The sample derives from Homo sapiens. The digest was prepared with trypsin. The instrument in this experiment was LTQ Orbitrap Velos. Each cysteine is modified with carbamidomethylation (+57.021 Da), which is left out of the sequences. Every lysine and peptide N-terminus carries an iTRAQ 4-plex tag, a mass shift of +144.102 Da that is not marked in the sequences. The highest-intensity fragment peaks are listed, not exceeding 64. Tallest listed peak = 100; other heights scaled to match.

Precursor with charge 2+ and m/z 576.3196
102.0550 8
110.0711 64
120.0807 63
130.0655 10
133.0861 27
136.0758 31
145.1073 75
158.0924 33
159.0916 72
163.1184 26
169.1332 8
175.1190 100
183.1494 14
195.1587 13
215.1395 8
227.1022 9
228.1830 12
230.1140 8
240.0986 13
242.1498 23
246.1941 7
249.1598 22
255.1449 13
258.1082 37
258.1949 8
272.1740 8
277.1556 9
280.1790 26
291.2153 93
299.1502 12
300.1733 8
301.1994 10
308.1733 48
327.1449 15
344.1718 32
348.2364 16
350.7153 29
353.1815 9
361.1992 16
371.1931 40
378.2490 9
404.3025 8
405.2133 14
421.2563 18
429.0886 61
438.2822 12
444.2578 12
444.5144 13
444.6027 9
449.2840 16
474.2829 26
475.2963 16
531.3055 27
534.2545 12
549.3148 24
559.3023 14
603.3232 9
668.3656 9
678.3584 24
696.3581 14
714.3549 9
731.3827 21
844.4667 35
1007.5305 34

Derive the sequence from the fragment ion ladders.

Precursor record: m/z 576.3196 | charge 2+ | neutral mass 1150.625 Da.

y ions: C-terminus first, starting mass water plus a proton (19.018):
y1 175.1190: +156.1012 = R
y2 361.1992: +186.0802 = W
y3 474.2829: +113.0837 = L/I
y4 603.3232: +129.0403 = E
y5 731.3827: +128.0595 = Q
y6 844.4667: +113.0840 = L/I
From the final y ion to the whole peptide (MH+): 307.17 = Y with the terminal +144.10

For the b series, read from the N-terminus and start from a proton (1.007):
b1 308.1733: +307.1660 = Y with the terminal +144.10
b2 421.2563: +113.0830 = L/I
b3 549.3148: +128.0585 = Q
b4 678.3584: +129.0436 = E
Subtract the last b ion from the whole peptide (MH+, less water): 455.26 = a gap, not read here

The spectrum is assigned to YIQELWR, calculated mass 1150.626 Da. Caveat: nothing in these steps tells L from I.

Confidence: 0.99
Ion assignments:
102.0550  Imm-E
136.0758  Imm-Y
158.0924  y1-NH3
159.0916  Imm-W
175.1190  y1
280.1790  a1
308.1733  b1
344.1718  y2-NH3
353.1815  IQE-H2O internal
361.1992  y2
371.1931  IQE internal
421.2563  b2
474.2829  y3
531.3055  b3-H2O
549.3148  b3
603.3232  y4
678.3584  b4
714.3549  y5-NH3
731.3827  y5
844.4667  y6